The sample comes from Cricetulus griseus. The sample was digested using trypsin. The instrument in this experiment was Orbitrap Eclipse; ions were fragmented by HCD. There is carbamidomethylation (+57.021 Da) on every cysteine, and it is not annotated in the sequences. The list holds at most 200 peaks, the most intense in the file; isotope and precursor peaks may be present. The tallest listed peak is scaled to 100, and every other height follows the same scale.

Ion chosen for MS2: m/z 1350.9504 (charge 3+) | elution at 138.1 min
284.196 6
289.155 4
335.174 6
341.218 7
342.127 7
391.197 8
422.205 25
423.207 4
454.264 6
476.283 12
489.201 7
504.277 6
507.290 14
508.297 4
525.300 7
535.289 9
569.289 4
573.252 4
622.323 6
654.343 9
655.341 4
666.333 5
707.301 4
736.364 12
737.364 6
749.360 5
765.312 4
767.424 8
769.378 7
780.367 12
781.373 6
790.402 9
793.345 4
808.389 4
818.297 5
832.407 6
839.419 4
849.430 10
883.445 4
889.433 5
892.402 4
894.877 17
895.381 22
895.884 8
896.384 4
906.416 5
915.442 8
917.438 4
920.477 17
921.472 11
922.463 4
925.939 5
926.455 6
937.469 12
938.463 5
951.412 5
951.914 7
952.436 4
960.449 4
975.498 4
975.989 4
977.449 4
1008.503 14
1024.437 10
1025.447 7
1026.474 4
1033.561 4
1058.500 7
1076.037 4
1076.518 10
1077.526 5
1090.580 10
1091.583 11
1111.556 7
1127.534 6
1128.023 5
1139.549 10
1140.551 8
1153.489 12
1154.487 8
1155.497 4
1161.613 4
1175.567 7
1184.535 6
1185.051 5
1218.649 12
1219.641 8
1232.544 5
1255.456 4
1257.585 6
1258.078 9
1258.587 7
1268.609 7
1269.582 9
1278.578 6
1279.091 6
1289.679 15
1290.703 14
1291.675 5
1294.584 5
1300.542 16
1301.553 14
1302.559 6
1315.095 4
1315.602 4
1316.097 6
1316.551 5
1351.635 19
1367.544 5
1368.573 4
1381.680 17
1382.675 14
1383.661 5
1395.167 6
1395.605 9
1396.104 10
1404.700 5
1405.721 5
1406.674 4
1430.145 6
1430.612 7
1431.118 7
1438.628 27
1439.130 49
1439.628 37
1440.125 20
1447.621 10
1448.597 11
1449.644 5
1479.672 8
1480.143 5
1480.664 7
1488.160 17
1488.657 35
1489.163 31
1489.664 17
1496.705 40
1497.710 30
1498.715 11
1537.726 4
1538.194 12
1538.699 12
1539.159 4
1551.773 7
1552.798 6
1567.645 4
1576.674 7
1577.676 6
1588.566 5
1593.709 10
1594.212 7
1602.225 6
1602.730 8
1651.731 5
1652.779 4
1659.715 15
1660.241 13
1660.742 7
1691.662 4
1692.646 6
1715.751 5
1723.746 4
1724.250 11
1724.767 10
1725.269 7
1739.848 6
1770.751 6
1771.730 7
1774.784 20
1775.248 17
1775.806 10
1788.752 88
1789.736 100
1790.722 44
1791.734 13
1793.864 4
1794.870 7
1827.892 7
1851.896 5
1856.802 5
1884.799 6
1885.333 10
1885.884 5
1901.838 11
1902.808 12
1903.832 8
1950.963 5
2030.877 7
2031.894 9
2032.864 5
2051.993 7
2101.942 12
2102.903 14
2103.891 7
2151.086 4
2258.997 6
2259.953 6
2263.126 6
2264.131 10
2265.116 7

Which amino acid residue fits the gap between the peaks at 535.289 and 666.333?
Gap of 131.044 observed, consistent with residue mass 131.040 for methionine (M).

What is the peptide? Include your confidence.
VKGYDNLFAMEIDPSLGVAELPDEFFEEDNMLSMGK, 0.99

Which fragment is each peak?
y15+ 1788.752, b13+ 1496.705, b13+ M+1 1497.710, y4+ 422.205, y15++ M+1 895.381, y15++ 894.877, b12+ 1381.680, y11+ 1300.542, b9+ 1008.503, y11+ M+1 1301.553, b12+ M+1 1382.675, y10+ 1153.489, y7+ 780.367, y18+ 2101.942, b8+ 937.469, b13+ M+2 1498.715, y16+ 1901.838, b10+ 1139.549, b21+ M+1 2264.131, y12+ 1447.621, y9+ 1024.437, y17+ M+1 2031.894, y23-NH3++ 1269.582, y5+ 535.289, b7+ 790.402, b13-NH3+ 1479.672, y15++ M+2 895.884, y10+ M+1 1154.487, b10+ M+1 1140.551, y13+ 1576.674, y12-NH3+ 1430.612, y9+ M+1 1025.447, b11+ 1268.609, y15-NH3+ 1771.730, b13-NH3+ M+1 1480.664, internal MEID 489.201, internal PSLGVA 525.300, a10+ 1111.556, y16++ M+1 951.914, internal PDE 342.127, b16+ M+1 1794.870, b21+ M+2 2265.116, y17+ 2030.877, y11+ M+2 1302.559, y3+ 335.174, y7+ M+1 781.373, y16-NH3+ 1884.799, b21+ 2263.126, y15-H2O+ 1770.751, y13+ M+1 1577.676, internal PSLGV 454.264, y6+ 666.333, b17++ 925.939, y16++ 951.412, y15++ M+3 896.384, b16+ 1793.864, b17-NH3++ 917.438, y10+ M+2 1155.497, y14+ 1691.662, y4+ M+1 423.207, b18++ 975.498, internal PDEFFE 765.312
Probable second peptide in the scan: GILGYTEDQVVSCNFNSDSHSSTFDAGAGIALNDNFVK [z=3] - b3+ 284.196, b4+ 341.218, b5+ 504.277, y4+ 507.290, y6+ 736.364, y8+ 920.477, y9+ 1033.561, b10+ 1076.518, y12+ 1218.649, y13+ 1289.679, y15+ 1551.773, y17+ 1739.848